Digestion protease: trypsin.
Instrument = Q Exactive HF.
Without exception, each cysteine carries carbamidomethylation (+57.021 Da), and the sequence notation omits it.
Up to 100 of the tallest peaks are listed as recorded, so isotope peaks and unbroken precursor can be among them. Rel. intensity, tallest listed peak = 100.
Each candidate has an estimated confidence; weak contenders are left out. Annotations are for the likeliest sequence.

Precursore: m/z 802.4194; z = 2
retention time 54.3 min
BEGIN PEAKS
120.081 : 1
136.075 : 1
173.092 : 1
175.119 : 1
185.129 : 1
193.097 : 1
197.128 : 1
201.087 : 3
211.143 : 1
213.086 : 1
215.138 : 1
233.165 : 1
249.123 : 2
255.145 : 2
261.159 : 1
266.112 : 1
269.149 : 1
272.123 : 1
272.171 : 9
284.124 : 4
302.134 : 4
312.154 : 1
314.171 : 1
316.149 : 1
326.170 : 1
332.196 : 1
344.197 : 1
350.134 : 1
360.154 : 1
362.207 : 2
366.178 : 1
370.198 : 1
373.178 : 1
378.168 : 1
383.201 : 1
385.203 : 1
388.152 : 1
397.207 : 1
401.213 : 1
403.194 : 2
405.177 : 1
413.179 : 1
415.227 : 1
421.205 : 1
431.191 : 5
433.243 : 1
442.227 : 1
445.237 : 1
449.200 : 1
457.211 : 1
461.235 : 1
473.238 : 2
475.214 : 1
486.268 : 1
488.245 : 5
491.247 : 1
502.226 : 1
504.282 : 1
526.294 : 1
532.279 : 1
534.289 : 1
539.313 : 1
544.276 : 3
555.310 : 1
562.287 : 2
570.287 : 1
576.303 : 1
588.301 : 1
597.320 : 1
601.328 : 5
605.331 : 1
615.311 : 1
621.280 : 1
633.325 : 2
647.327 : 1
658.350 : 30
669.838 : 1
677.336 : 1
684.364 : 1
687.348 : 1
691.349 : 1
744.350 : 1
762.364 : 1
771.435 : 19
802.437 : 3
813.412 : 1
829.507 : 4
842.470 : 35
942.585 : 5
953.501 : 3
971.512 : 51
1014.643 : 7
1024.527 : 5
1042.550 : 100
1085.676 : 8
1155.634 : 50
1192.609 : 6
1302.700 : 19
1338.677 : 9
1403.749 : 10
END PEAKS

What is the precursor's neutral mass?
That works out to 1602.824 Da: (m/z − 1.00728) × 2.

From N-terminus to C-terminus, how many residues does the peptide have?
Its length is 15 residues.

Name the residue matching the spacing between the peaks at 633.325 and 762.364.
Gap of 129.039 observed, consistent with residue mass 129.043 for glutamate (E).

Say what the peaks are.
1042.550: y10, 971.512: y9, 1155.634: y11, 842.470: y8, 658.350: y6, 1302.700: y12, 771.435: y7, 1403.749: y13, 272.171: y2, 488.245: y4, 601.328: y5, 431.191: b4-H2O, 284.124: b3-H2O, 302.134: b3, 953.501: y9-H2O, 544.276: b5-H2O, 201.087: b2, 562.287: b5, 255.145: y2-NH3, 362.207: internal TFL, 249.123: internal TF, 633.325: b6, 261.159: internal FL, 744.350: b7-H2O, 401.213: y3, 344.197: internal TFL-H2O, 433.243: internal TFLA, 615.311: b6-H2O, 762.364: b7, 534.289: a5, 233.165: internal FL-CO, 449.200: b4, 175.119: y1, 173.092: a2, 120.081: Imm-F, 421.205: a4, 605.331: a6, 332.196: internal FLA, 461.235: internal FLAE, 272.123: internal AEA, 314.171: internal LAE, 491.247: internal ETFL, 185.129: internal LA, 383.201: y3-H2O

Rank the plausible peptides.
AETFLAEALGLSEPR
How sure: very high, 99%

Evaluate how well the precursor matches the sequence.
-0.7 ppm, based on a calculated m/z of 802.4199.

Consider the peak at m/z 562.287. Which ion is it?
m/z 562.287 represents b5, namely the first 5 residues (AETFL), charge 1+.